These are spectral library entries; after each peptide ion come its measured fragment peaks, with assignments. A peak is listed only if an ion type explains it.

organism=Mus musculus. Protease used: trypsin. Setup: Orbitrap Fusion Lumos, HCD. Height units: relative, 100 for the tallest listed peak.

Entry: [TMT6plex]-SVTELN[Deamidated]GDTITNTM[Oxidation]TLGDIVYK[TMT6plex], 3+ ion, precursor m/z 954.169
136.075/12 immonium Y;
230.170/52 cleaved tag;
362.171/17 internal-M[Oxidation]TL;
376.276/100 y1;
416.271/8 b2;
517.318/9 b3;
539.339/50 y2;
638.407/27 y3;
646.361/27 b4;
751.491/18 y4;
759.445/27 b5;
866.518/12 y5;
874.472/29 b6;
923.539/43 y6;
1036.624/13 y7;
1046.520/37 b8;
1129.557/22 b9-H2O;
1137.672/12 y8;
1147.568/30 b9;
1242.641/12 b10-H2O;
1260.652/21 b10;
1361.700/10 b11;
1475.749/8 b12
Estimated confidence: 99%

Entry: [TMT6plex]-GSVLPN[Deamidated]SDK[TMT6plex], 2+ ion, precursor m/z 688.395
230.170/75 cleaved tag;
287.192/11 b1;
346.229/14 a2;
374.224/38 b2;
376.276/82 y1;
445.297/37 a3;
473.292/87 b3;
491.303/10 y2;
558.381/26 a4;
578.334/99 y3;
586.376/100 b4;
679.389/12 p-H2O²⁺;
679.887/17 p-NH3²⁺;
693.361/32 y4;
772.403/11 y5-H2O;
790.413/99 y5;
798.455/51 b6;
885.487/8 b7;
903.497/9 y6;
1000.513/23 b8
Estimated confidence: 99%

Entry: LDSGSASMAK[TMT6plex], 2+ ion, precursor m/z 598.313
145.061/4 internal-SG;
159.076/3 internal-SA;
185.056/2 internal-DS-H2O;
201.123/10 a2;
203.066/4 internal-DS;
214.082/11 internal-SGS-H2O;
229.118/18 b2;
230.170/14 cleaved tag;
232.093/7 internal-SGS;
242.077/6 internal-DSG-H2O;
260.088/2 internal-DSG;
298.140/3 b3-H2O;
303.130/3 internal-SGSA;
316.150/4 b3;
347.120/3 internal-DSGS;
355.161/2 b4-H2O;
376.276/41 y1;
442.194/3 b5-H2O;
447.313/78 y2;
513.231/2 b6-H2O;
578.354/52 y3;
600.263/1 b7-H2O;
647.375/6 y4-H2O;
665.385/100 y4;
718.412/3 y5-H2O;
736.423/44 y5;
805.444/3 y6-H2O;
823.455/20 y6;
862.464/2 y7-H2O;
880.476/17 y7;
949.496/3 y8-H2O;
967.508/15 y8;
1064.523/2 y9-H2O;
1082.534/7 y9
Estimated confidence: 99%

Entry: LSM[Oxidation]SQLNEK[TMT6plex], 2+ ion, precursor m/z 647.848
173.128/3 a2;
198.087/3 internal-SQ-H2O;
201.123/5 b2;
216.098/7 internal-SQ;
217.064/4 internal-SM[Oxidation]-H2O;
230.170/25 cleaved tag;
235.074/17 internal-SM[Oxidation];
284.161/3 b3-CH4SO;
304.096/4 internal-SM[Oxidation]S-H2O;
311.171/3 internal-SQL-H2O;
322.107/4 internal-SM[Oxidation]S;
329.182/3 internal-SQL;
330.148/9 b3-H2O;
345.123/3 internal-M[Oxidation]SQ-H2O;
348.159/6 b3;
363.133/8 internal-M[Oxidation]SQ;
376.276/47 y1;
417.180/5 b4-H2O;
435.191/3 b4;
450.165/4 internal-SM[Oxidation]SQ;
474.267/3 y6²⁺;
487.308/8 y2-H2O;
505.318/39 y2;
545.239/5 b5-H2O;
563.249/4 b5;
601.351/5 y3-H2O;
602.335/10 y3-NH3;
619.361/100 y3;
714.435/2 y4-H2O;
715.419/6 y4-NH3;
732.445/81 y4;
842.492/4 y5-H2O;
843.477/20 y5-NH3;
860.503/20 y5;
929.525/6 y6-H2O;
930.508/9 y6-NH3;
947.535/50 y6;
1030.573/4 y7-CH4SO
Estimated confidence: 99%

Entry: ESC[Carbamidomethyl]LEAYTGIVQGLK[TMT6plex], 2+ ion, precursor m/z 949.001
133.043/31 immonium C(cam);
136.076/13 immonium Y;
217.082/6 b2;
230.170/53 cleaved tag;
235.107/7 internal-AY;
243.134/16 internal-LE;
246.127/19 internal-C[Carbamidomethyl]L-CO;
248.070/12 internal-SC[Carbamidomethyl];
272.160/8 internal-TGI;
274.122/13 internal-C[Carbamidomethyl]L;
314.171/10 internal-LEA;
359.102/83 b3-H2O;
361.154/6 internal-SC[Carbamidomethyl]L;
376.276/91 y1;
377.113/25 b3;
403.164/16 internal-C[Carbamidomethyl]LE;
472.186/20 b4-H2O;
474.202/6 internal-C[Carbamidomethyl]LEA;
489.360/29 y2;
490.197/14 b4;
546.382/98 y3;
601.229/10 b5-H2O;
656.428/10 y4-H2O;
657.413/24 y4-NH3;
672.266/8 b6-H2O;
674.440/79 y4;
773.508/100 y5;
886.593/22 y6;
943.614/83 y7;
1026.650/6 y8-H2O;
1044.662/87 y8;
1189.713/6 y9-H2O;
1207.725/63 y9;
1278.763/44 y10;
1407.806/21 y11
Estimated confidence: 99%